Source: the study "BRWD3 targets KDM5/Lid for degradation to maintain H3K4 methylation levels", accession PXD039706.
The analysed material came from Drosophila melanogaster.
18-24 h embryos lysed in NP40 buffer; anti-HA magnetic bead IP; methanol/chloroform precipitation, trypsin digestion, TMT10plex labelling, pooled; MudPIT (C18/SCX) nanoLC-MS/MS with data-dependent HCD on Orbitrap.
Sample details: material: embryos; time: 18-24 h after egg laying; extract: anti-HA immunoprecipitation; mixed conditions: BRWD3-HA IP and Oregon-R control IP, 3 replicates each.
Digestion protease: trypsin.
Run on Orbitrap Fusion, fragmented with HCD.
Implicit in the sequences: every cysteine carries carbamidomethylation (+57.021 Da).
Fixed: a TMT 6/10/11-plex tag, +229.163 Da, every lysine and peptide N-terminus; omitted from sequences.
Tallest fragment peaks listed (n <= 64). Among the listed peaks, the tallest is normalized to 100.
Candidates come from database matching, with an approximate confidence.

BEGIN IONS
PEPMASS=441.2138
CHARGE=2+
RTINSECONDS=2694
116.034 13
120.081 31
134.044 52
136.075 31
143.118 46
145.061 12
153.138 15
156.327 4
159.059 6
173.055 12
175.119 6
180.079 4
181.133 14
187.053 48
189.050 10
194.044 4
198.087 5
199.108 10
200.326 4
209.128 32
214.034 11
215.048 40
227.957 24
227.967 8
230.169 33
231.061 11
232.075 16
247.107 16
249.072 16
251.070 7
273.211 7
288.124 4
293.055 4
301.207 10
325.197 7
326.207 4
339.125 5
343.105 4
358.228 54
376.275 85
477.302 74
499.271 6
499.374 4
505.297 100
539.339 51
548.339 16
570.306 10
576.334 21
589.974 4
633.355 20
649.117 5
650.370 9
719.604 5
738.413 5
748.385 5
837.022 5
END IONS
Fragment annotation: {"134.044": "y1", "249.072": "y2", "301.207": "b1", "358.228": "b2", "505.297": "b3", "576.334": "b4", "633.355": "b5", "748.385": "b6", "116.034": "y1-H2O", "231.061": "y2-H2O", "273.211": "a1", "477.302": "a3", "548.339": "a4", "120.081": "immonium F", "230.169": "cleaved tag"}
Candidate peptides:
1. AGFAGDD (confidence 0.98)
Mass error: +0.1 ppm
Share of listed intensity explained: 43%
Cleavages seen: 6 of 6
Measured neutral mass: 880.413 Da
Cleavage: one end was not made by the enzyme
Order not shown by the fragments: none